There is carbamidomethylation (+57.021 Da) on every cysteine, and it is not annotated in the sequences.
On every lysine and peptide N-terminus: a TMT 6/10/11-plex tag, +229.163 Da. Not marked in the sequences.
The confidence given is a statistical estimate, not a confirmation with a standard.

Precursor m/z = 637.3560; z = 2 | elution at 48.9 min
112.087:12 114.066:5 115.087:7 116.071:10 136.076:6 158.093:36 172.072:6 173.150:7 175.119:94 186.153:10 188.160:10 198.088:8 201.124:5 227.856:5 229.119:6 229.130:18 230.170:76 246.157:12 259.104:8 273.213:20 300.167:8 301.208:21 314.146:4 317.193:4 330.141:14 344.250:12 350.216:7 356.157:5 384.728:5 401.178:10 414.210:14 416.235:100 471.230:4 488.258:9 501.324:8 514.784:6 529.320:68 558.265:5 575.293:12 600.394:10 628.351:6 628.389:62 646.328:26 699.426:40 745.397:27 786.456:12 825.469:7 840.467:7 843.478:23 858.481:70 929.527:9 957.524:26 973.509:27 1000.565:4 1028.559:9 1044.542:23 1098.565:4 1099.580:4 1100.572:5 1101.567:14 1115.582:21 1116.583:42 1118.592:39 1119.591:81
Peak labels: y1 = 175.119; y2 = 246.157; y3 = 317.193; y5 = 488.258; y6 = 575.293; y7 = 646.328; y8 = 745.397; y9 = 858.481; y10 = 973.509; b1 = 301.208; b2 = 416.235; b3 = 529.320; b4 = 628.389; b5 = 699.426; b6 = 786.456; b7 = 843.478; b8 = 957.524; b9 = 1028.559; y1-NH3 = 158.093; y2-NH3 = 229.130; y3-NH3 = 300.167; y4-NH3 = 414.210; y5-NH3 = 471.230; y6-NH3 = 558.265; y9-H2O = 840.467; b7-H2O = 825.469; a1 = 273.213; a3 = 501.324; a4 = 600.394; a8 = 929.527; a9 = 1000.565; parent-H2O++ = 628.351; int(GN) = 172.072; int(DL-CO) = 201.124; int(DL) = 229.119; int(SGN) = 259.104; int(GNAA) = 314.146; int(ASGN) = 330.141; imm. R-NH3 = 112.087; cleaved tag = 230.170
Best match: ADLVASGNAAR, 0.99
Modifications: only the fixed ones | Elemental formula: C50[13C]4H93N16[15N]O18 | Calculated monoisotopic mass: 1272.6989 Da | Error: -1.1 ppm | Backbone bonds with an ion: 10 of 10 | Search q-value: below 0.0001 | Protein match: RE74585p (Dmel\CG9775, Q9VN39) | Organism: Drosophila melanogaster | Order taken from the database: none

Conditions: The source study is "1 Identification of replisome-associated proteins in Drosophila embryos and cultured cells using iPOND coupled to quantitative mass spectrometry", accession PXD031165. Species: Drosophila melanogaster. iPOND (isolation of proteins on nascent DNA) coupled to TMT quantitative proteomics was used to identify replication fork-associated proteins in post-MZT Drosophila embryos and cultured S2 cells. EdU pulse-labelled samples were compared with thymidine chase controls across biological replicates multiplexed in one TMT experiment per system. Experimental condition: extract: iPOND streptavidin pull-down of EdU-labelled nascent chromatin; multiplexed conditions: EdU pulse and thymidine chase replicates. Proteins were cut into peptides with trypsin. Fragmentation | HCD.